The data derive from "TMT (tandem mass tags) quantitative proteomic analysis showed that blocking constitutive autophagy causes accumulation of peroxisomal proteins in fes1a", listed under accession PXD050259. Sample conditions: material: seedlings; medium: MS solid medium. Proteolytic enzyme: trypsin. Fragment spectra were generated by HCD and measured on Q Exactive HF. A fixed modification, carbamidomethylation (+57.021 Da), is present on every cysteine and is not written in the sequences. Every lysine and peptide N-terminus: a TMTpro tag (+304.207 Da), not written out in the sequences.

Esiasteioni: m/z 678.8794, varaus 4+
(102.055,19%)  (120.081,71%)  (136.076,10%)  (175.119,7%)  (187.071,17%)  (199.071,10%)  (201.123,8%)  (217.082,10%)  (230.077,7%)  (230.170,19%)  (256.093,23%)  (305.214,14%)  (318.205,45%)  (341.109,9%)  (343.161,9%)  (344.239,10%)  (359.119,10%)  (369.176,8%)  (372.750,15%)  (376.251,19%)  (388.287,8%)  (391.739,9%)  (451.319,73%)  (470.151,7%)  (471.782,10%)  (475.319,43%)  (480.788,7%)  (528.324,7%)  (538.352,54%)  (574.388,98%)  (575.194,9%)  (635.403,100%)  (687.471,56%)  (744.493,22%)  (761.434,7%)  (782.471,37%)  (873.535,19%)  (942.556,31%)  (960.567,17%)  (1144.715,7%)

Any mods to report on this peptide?
No, there is none to report.

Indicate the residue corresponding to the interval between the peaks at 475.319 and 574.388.
Delta = 99.069; match: valine (V) (residue mass 99.068).

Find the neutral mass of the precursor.
2711.488 Da, the result of (m/z minus 1.00728) times 4.

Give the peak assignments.
451.32 -> y1, 538.35 -> y2, 635.40 -> y3, 318.21 -> y3++, 782.47 -> y4, 391.74 -> y4++, 376.25 -> b1, 475.32 -> b2, 574.39 -> b3, 687.47 -> b4, 744.49 -> b5, 873.54 -> b6, 960.57 -> b7, 942.56 -> b7-H2O, 187.07 -> internal GE, 199.07 -> internal ES-H2O, 201.12 -> internal SL, 217.08 -> internal ES, 230.08 -> internal ND, 341.11 -> internal END-H2O, 343.16 -> internal NDL, 359.12 -> internal END, 102.06 -> E immonium, 120.08 -> F immonium, 305.21 -> cleaved tag

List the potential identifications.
{"AVVLGESLASEENDLVFPSK": 0.99}